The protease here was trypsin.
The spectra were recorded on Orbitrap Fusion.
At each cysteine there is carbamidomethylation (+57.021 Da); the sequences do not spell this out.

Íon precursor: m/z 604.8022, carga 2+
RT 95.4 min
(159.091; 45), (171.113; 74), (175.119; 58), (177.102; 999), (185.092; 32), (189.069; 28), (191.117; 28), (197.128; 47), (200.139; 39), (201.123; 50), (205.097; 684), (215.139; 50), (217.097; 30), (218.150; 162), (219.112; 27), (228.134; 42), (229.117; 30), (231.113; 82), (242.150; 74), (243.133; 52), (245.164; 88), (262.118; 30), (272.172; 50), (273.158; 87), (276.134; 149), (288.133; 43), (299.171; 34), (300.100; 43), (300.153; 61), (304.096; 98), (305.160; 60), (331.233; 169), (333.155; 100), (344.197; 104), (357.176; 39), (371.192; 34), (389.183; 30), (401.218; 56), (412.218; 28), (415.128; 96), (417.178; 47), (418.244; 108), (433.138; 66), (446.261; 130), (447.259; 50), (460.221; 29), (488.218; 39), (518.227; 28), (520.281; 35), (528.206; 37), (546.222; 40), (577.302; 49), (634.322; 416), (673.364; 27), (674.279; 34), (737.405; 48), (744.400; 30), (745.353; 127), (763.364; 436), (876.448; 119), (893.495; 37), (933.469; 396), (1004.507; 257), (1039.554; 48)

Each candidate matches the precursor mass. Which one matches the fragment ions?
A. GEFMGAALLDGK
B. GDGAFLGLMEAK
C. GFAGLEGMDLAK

Answer: C
Per candidate, the matched b and y ions number 0 for A, 1 for B and 12 for C.

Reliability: near certain
Peak labels:
GL internal 171.113
a2 177.102
GM internal 189.069
FA-CO internal 191.117
y2-H2O 200.139
y2-NH3 201.123
b2 205.097
LE-CO internal 215.139
y2 218.150
FA internal 219.112
DL internal 229.117
AGL internal 242.150
LE internal 243.133
b3 276.134
GLE internal 300.153
GMD internal 304.096
a4 305.160
y3 331.233
b4 333.155
GLEG internal 357.176
AGLE internal 371.192
GMDL internal 417.178
EGMD internal 433.138
y4 446.261
y5 577.302
y6 634.322
y7-H2O 745.353
y7 763.364
y8 876.448
y9 933.469
y10 1004.507